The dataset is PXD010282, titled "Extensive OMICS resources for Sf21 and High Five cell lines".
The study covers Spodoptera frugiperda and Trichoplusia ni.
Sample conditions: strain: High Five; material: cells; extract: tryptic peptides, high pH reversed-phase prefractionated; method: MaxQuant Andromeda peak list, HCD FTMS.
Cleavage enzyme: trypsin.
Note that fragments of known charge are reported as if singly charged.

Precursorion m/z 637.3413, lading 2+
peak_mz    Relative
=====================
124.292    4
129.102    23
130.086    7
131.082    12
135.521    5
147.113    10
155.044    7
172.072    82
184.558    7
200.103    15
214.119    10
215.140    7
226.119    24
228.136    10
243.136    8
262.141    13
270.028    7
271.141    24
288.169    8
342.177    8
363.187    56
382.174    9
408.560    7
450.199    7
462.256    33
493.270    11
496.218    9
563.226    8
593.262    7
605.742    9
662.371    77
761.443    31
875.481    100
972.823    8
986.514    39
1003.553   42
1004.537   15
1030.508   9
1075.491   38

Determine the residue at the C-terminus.
Lysine [K].

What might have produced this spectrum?
GNVQNVSIVTDK (almost certain, 99%)

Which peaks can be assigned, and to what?
129.102 y1-H2O | 130.086 y1-NH3 | 147.113 y1 | 155.044 b2-NH3 | 172.072 b2 | 214.119 internal NV | 228.136 internal VQ | 262.141 y2 | 271.141 b3 | 342.177 internal NVQ | 363.187 y3 | 382.174 b4-NH3 | 462.256 y4 | 493.270 y9-H2O++ | 496.218 b5-NH3 | 662.371 y6 | 761.443 y7 | 875.481 y8 | 986.514 y9-NH3 | 1003.553 y9